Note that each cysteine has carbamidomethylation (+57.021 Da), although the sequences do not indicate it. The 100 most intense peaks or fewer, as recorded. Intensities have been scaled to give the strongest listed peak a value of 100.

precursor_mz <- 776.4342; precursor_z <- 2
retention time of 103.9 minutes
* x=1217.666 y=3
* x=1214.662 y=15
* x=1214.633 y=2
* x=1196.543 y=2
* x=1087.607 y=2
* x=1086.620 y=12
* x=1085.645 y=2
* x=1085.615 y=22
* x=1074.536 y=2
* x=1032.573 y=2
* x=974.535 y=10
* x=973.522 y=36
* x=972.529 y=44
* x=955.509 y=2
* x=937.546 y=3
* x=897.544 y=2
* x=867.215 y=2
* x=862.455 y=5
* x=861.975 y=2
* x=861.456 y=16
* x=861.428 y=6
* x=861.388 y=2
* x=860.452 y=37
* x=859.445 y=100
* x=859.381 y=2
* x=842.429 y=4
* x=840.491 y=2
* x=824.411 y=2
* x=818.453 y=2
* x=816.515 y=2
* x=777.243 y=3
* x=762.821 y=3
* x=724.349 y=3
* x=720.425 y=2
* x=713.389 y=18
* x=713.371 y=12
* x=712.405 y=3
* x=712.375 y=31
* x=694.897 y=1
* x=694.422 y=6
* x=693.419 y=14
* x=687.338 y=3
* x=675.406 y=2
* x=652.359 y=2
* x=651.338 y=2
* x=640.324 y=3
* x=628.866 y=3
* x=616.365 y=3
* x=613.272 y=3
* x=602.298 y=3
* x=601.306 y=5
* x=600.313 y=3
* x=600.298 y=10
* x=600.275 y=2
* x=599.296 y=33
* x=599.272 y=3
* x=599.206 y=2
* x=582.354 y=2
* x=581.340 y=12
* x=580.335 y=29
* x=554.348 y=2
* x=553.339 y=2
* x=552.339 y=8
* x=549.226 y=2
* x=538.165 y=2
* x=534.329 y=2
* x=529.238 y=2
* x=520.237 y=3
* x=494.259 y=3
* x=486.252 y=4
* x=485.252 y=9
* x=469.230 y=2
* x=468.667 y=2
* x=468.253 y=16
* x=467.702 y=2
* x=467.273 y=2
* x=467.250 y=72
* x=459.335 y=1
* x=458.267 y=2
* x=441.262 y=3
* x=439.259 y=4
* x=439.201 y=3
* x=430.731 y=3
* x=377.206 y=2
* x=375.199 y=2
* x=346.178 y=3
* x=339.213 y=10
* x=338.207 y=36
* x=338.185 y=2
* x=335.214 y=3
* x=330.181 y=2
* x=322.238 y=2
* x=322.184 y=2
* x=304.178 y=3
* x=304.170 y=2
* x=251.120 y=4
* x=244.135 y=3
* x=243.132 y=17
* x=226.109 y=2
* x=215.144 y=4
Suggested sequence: (-17.03)-QIIELIFLNYFR
Confidence: near certain, 99%
Elemental formula: C77H114N16O18
Residues whose order the peaks leave open: Q1-I3, F11-R12
What each peak is: [(243.13, "int IE"), (244.14, "int IE M+1"), (304.18, "y2-H2O"), (322.18, "y2"), (338.21, "b3"), (339.21, "b3 M+1"), (439.26, "a4"), (467.25, "b4"), (468.25, "b4 M+1"), (485.25, "y3"), (486.25, "y3 M+1"), (552.34, "a5"), (553.34, "a5 M+1"), (580.34, "b5"), (581.34, "b5 M+1"), (599.30, "y4"), (600.30, "y4 M+1"), (601.31, "y4 M+2"), (675.41, "b6-H2O"), (693.42, "b6"), (694.42, "b6 M+1"), (712.38, "y5"), (712.41, "y11-NH3(2+)"), (840.49, "b7"), (842.43, "y6-NH3"), (859.45, "y6"), (860.45, "y6 M+1"), (861.46, "y6 M+2"), (862.46, "y6 M+3"), (955.51, "y7-NH3"), (972.53, "y7"), (1085.62, "y8"), (1086.62, "y8 M+1"), (1214.66, "y9")]

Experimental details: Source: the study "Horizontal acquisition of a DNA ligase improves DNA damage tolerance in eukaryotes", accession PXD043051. Species of origin: Adineta vaga. Sample conditions: material: whole animal soluble protein extract. Proteolysis: trypsin. MS instrument: timsTOF Pro.